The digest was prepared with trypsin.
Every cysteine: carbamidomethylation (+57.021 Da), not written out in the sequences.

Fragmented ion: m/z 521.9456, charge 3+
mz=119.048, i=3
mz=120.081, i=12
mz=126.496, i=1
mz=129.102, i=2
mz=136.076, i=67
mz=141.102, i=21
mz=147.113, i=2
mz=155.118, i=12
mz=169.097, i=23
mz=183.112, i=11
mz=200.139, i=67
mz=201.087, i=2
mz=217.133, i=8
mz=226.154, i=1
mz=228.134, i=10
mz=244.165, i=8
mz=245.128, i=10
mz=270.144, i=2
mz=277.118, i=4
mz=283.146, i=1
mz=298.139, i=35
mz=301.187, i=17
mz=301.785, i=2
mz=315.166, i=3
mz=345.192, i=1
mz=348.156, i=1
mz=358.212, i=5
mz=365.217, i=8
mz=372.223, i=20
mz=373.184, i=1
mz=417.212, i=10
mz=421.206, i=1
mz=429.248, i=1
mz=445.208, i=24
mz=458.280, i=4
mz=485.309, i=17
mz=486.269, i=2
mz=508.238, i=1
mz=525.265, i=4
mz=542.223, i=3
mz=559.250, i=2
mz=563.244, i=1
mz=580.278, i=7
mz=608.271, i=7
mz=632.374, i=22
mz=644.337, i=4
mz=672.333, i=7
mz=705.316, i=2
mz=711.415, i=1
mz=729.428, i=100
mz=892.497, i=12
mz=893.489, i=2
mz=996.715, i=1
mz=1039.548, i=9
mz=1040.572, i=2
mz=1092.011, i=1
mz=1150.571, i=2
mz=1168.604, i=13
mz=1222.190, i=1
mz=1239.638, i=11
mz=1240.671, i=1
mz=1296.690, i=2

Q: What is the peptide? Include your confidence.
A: NIPAEFYPFIAGPK
P(correct): 99%

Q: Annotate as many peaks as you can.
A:
- y1, 147.113
- y2, 244.165
- y3, 301.187
- y4, 372.223
- y5, 485.309
- y6, 632.374
- y7, 729.428
- y7++, 365.217
- y8, 892.497
- y10, 1168.604
- y11, 1239.638
- b2, 228.134
- b5, 525.265
- b6, 672.333
- y1-H2O, 129.102
- y2-H2O, 226.154
- b5-NH3, 508.238
- a2, 200.139
- a6, 644.337
- int(PA-CO), 141.102
- int(PA), 169.097
- int(AE), 201.087
- int(PF-CO), 217.133
- int(PF), 245.128
- int(EF), 277.118
- int(PAE), 298.139
- int(AEF), 348.156
- int(PFI), 358.212
- int(PFIA), 429.248
- int(PAEF), 445.208
- int(PFIAG), 486.269
- int(PAEFY), 608.271
- Imm-F, 120.081
- Imm-Y, 136.076

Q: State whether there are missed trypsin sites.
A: None.

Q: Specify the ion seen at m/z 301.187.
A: The ion y3 accounts for m/z 301.187: the last 3 residues (GPK), charge 1+.

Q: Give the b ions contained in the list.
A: b2, b5 and b6.

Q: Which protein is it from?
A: K Homology domain-containing protein (SMACR_06322, A0A8S9A2Y0), residues 298 to 311.